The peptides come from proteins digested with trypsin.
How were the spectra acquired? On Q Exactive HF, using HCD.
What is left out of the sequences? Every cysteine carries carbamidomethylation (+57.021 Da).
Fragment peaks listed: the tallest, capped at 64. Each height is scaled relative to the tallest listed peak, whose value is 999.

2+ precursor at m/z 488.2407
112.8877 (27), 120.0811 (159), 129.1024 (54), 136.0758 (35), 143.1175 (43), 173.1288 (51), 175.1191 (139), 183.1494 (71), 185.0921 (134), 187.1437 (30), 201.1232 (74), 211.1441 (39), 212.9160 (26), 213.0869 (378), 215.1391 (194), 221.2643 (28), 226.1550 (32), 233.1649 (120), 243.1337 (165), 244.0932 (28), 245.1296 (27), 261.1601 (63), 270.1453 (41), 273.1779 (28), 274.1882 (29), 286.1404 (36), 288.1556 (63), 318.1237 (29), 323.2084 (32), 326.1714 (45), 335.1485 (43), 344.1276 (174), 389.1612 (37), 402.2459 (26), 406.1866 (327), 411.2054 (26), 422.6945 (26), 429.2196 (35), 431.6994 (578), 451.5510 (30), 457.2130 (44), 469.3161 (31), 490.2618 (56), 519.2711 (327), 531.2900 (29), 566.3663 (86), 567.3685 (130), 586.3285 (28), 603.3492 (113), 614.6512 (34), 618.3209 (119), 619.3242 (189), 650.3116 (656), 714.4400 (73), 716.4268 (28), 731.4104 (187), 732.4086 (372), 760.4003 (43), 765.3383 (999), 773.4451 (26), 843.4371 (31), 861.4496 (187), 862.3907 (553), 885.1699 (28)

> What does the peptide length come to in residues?
Number of residues: 8.

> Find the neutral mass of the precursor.
The expression (m/z − 1.00728) × 2 evaluates to 974.467 Da.

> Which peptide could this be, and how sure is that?
1. IPDMIACR | confident

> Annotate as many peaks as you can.
- 175.1191: y1
- 183.1494: a2
- 185.0921: int. PD-CO
- 211.1441: b2
- 213.0869: int. PD
- 245.1296: int. MI
- 318.1237: y2-NH3
- 326.1714: b3
- 335.1485: y2
- 344.1276: int. PDM
- 389.1612: y3-NH3
- 406.1866: y3
- 422.6945: y7-H2O^2
- 429.2196: a4
- 431.6994: y7^2
- 457.2130: b4
- 519.2711: y4
- 650.3116: y5
- 765.3383: y6
- 862.3907: y7

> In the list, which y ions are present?
y1, y2, y3, y4, y5, y6 and y7.

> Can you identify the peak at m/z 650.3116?
The ion at m/z 650.3116 is y5, corresponding to the last 5 residues (MIACR), charge 1+.

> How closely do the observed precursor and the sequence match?
By calculation the m/z is 488.2412, which means an error of -0.9 ppm.